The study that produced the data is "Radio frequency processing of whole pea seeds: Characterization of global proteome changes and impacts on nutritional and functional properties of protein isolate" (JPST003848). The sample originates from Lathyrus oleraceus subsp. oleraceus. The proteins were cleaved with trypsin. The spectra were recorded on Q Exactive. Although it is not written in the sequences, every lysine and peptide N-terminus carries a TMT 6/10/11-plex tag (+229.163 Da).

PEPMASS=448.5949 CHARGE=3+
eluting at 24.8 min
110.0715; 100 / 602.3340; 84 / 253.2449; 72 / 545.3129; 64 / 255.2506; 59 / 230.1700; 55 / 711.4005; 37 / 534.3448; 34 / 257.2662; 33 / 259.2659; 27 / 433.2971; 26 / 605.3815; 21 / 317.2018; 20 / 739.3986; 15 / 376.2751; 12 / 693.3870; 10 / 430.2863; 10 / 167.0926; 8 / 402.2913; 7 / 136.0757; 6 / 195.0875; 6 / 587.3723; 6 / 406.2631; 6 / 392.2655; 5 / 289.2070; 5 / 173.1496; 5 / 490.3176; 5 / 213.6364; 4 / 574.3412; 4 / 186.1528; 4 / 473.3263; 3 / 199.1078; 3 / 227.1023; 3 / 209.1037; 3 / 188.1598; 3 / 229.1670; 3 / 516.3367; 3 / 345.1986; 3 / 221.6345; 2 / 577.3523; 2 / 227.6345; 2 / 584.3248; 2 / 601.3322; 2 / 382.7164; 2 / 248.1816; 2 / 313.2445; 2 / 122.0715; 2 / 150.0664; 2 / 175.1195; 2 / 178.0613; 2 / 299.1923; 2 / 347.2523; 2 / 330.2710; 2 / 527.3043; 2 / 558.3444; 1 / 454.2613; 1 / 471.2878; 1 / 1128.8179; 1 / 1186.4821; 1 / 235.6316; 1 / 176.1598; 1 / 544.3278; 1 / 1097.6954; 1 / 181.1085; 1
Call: SIDGHATGK (confident)
Modifications: only the fixed ones | Precursor error: +1.3 ppm | Intensity explained: 64% | Backbone bonds with an ion: 8 of 8 | Measured neutral mass: 1342.763 Da
What each peak is: 110.0715 -> imm(H), 167.0926 -> int(GH-CO), 181.1085 -> int(HA-CO), 195.0875 -> int(GH), 209.1037 -> int(HA), 230.1700 -> whole tag, 289.2070 -> a1, 317.2018 -> b1, 376.2751 -> y1, 402.2913 -> a2, 430.2863 -> b2, 433.2971 -> y2, 516.3367 -> y3-H2O, 527.3043 -> b3-H2O, 534.3448 -> y3, 545.3129 -> b3, 574.3412 -> a4, 584.3248 -> b4-H2O, 587.3723 -> y4-H2O, 602.3340 -> b4, 605.3815 -> y4, 711.4005 -> a5, 739.3986 -> b5